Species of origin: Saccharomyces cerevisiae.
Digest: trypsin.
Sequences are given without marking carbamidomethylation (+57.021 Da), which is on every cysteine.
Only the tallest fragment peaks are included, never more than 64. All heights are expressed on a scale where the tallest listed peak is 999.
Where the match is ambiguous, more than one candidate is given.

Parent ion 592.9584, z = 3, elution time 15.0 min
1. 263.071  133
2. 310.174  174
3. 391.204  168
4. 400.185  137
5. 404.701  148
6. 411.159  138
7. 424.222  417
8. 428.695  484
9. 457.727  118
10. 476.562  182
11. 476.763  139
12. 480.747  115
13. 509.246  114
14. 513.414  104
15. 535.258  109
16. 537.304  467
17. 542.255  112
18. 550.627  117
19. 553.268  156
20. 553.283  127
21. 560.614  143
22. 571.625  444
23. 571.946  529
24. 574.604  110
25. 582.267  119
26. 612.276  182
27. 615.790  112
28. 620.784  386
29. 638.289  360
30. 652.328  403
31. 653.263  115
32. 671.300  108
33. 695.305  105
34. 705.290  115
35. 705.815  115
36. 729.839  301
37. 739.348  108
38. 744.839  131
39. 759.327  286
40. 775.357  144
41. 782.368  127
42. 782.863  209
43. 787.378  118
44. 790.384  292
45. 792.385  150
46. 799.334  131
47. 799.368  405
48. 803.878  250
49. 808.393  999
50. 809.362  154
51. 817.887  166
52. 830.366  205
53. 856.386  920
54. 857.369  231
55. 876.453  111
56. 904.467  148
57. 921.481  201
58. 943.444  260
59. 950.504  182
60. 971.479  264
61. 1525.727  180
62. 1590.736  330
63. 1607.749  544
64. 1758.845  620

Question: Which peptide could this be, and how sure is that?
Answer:
- GLSGHELNLGM[+15.9949]DINYK, probability 99%

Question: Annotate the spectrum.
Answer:
263.071: int(M[+15.9949]D)
310.174: y2
400.185: y6²⁺
404.701: b8²⁺
411.159: int(SGHE)
424.222: y3
428.695: y7²⁺
480.747: b10-H2O²⁺
537.304: y4
542.255: y9²⁺
571.625: prec-CH4SO³⁺
612.276: b12-NH3²⁺
620.784: b12²⁺
652.328: y5
790.384: b8-H2O
792.385: y7-CH4SO
799.368: y6
803.878: y14²⁺
808.393: b8
856.386: y7
921.481: b9

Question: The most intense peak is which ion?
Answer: The m/z 808.393 peak is b8, meaning the first 8 residues (GLSGHELN), charge 1+.